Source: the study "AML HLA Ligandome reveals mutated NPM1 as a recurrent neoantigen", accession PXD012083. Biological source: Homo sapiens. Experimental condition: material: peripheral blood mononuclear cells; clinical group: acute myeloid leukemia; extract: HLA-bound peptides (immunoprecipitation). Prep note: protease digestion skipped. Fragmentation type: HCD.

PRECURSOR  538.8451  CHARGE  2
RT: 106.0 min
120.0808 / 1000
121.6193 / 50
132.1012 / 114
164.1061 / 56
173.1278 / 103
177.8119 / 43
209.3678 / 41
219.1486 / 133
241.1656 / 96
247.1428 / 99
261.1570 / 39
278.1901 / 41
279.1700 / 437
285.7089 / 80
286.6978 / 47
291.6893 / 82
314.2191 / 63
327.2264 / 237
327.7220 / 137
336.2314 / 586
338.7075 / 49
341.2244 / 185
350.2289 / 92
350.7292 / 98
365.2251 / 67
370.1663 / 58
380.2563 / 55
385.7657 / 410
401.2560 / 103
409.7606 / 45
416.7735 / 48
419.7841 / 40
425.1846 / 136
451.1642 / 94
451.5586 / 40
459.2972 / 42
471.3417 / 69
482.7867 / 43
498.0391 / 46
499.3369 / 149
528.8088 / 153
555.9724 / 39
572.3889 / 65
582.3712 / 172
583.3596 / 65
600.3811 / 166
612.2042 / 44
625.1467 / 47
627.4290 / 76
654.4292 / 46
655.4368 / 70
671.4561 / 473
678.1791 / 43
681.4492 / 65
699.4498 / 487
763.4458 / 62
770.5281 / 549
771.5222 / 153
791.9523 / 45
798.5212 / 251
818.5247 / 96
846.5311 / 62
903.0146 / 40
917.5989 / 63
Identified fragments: y1 +L at 132.1012, y2 +F at 279.1700, b4 at 499.3369, b5 +T at 600.3811, b6 +V at 699.4498, b6++ at 350.2289, b7 +V at 798.5212, y2-H2O at 261.1570, y4-H2O at 459.2972, b4-H2O++ at 241.1656, b5-H2O at 582.3712, b5-NH3 at 583.3596, b5-H2O++ at 291.6893, b6-H2O++ at 341.2244, a4 at 471.3417, a5 at 572.3889, a6 at 671.4561, a7 at 770.5281, F immonium at 120.0808
Suggested sequence: RTKITVVFL - 0.99
PTMs: none
Elemental formula: C51H89N13O12
Calculated monoisotopic mass: 1075.6754 Da
Cleavages seen: 5 of 8
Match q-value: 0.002
Species: Homo sapiens
Precursor neutral mass: 1075.676 Da